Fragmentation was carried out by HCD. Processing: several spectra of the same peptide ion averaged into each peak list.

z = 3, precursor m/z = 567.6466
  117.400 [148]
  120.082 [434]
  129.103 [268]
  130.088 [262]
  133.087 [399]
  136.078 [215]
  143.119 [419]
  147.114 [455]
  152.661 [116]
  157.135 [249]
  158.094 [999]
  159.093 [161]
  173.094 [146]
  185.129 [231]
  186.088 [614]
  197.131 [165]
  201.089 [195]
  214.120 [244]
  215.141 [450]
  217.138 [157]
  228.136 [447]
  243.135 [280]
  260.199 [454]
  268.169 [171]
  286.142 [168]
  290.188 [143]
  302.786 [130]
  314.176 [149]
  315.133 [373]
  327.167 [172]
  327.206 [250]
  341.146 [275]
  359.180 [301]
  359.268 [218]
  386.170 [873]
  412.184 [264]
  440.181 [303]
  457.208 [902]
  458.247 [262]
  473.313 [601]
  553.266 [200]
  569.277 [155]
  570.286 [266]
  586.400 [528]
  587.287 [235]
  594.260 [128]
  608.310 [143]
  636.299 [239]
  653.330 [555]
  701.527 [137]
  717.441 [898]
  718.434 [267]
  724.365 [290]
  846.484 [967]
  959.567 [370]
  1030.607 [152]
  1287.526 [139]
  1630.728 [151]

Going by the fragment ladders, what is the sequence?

The precursor has m/z 567.6466 and charge 3+, which gives a neutral mass of 1699.918 Da.

Here is the y series, read from the C-terminus and starting from water plus a proton (19.018):
y1 147.114: +128.096 = K
y2 260.199: +113.085 = L/I
y3 359.268: +99.069 = V
y4 473.313: +114.045 = N
y5 586.400: +113.087 = L/I
y6 717.441: +131.041 = M
y7 846.484: +129.043 = E
y8 959.567: +113.083 = L/I
y9 1030.607: +71.040 = A
The last y ion falls 670.32 short of MH+, which corresponds to an unread stretch

b series read N-terminus first; origin at a proton (1.007):
b2 186.088: +185.081 = a gap, perhaps A + N, or G + Q
b3 315.133: +129.045 = E
b4 386.170: +71.037 = A
b5 457.208: +71.038 = A

Given the precursor mass, the b ion at 457.208 and the y ion at 1030.607 break bonds that are 214.12 apart: a gap, perhaps L/I + T

Sequence with mass gaps: <gap 185.081>EAA<gap 214.12>ALEMLNVLK. L stands for leucine or isoleucine, which have the same mass.

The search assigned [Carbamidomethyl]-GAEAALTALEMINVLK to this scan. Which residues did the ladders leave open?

185.081 = [Carbamidomethyl]-GA (calculated 185.080)
214.12 = LT (calculated 214.132)
Calculated mass 1699.918 Da; observed 1699.918 Da.

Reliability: 0.95
Explained peaks: 147.114: y1 | 260.199: y2 | 359.268: y3 | 473.313: y4 | 586.400: y5 | 717.441: y6 | 846.484: y7 | 959.567: y8 | 1030.607: y9 | 186.088: b2 | 315.133: b3 | 386.170: b4 | 457.208: b5 | 129.103: y1-H2O | 130.088: y1-NH3 | 653.330: b7-H2O | 724.365: b8-H2O | 158.094: a2 | 157.135: internal AL-CO | 173.094: internal TA | 185.129: internal AL | 197.131: internal LT-H2O | 201.089: internal AE | 214.120: internal NV | 215.141: internal LT | 228.136: internal IN | 243.135: internal LE | 314.176: internal ALE | 327.206: internal INV | 359.180: internal MIN | 458.247: internal MINV | 718.434: y6 M+1